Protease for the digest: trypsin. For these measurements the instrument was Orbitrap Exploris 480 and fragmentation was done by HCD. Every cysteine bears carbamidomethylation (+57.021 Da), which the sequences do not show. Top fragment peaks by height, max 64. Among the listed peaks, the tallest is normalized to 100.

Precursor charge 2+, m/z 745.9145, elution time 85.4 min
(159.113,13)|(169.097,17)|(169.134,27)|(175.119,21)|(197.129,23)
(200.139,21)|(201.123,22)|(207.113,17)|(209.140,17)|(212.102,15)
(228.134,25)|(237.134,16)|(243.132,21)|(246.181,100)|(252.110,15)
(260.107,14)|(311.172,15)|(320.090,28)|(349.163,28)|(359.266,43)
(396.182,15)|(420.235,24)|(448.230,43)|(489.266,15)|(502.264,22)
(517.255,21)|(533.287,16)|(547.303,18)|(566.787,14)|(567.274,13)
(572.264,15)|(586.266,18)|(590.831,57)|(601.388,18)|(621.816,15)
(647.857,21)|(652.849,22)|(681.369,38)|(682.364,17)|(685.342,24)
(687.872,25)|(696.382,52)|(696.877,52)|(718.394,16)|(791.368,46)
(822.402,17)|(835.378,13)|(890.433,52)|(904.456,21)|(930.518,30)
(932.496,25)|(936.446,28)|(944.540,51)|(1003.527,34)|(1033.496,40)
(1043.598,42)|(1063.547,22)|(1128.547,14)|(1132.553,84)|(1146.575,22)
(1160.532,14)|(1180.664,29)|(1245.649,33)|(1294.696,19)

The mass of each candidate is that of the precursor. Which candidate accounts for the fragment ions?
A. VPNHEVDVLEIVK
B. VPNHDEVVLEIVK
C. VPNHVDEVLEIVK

Which one? C, VPNHVDEVLEIVK. Number of matched b and y ions: 20 for A, 20 for B and 22 for C.

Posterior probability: 0.99
Ion assignments:
169.134 → a2
197.129 → b2
209.140 → internal HV-CO
212.102 → internal PN
237.134 → internal HV
243.132 → internal LE
246.181 → y2
252.110 → internal NH
311.172 → b3
349.163 → internal PNH
359.266 → y3
396.182 → b7++
420.235 → a4
448.230 → b4
502.264 → b9++
547.303 → b5
566.787 → b10++
590.831 → y10++
601.388 → y5
647.857 → y11++
687.872 → y12-NH3++
696.382 → y12++
696.877 → y12++ isotope
791.368 → b7
890.433 → b8
944.540 → y8
1003.527 → b9
1043.598 → y9
1132.553 → b10
1180.664 → y10
1245.649 → b11
1294.696 → y11